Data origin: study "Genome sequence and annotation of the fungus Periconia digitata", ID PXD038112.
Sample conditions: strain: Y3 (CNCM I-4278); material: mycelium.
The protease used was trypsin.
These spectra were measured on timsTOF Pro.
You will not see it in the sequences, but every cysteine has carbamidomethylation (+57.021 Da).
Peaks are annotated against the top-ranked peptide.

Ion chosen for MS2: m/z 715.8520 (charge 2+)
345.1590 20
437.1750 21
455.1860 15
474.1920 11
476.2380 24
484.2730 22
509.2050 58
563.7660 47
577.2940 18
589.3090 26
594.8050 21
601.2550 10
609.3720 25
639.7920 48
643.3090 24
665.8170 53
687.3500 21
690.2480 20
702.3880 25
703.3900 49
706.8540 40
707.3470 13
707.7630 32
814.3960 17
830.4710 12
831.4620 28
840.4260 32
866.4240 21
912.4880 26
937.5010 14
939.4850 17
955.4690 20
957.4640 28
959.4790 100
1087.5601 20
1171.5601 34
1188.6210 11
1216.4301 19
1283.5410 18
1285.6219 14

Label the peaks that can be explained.
476.2380  y4
589.3090  y5
830.4710  y7
1087.5601  y9
1188.6210  y10
594.8050  y10²⁺
687.3500  y12²⁺
601.2550  b6
955.4690  b9
1285.6219  y11-NH3
643.3090  y11-NH3²⁺
455.1860  b5-NH3
706.8540  prec-H2O²⁺
707.3470  prec-NH3²⁺
484.2730  int. EQLL

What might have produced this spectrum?
GANTQEQLLEAEK [high, 99%]

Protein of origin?
Sugar phosphate phosphatase (PDIGIT_LOCUS6475, A0A9W4UEV3), residues 169 to 181.

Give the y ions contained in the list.
y4, y5, y7, y9, y10 and y12.

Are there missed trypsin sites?
None.

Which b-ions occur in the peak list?
b6 and b9.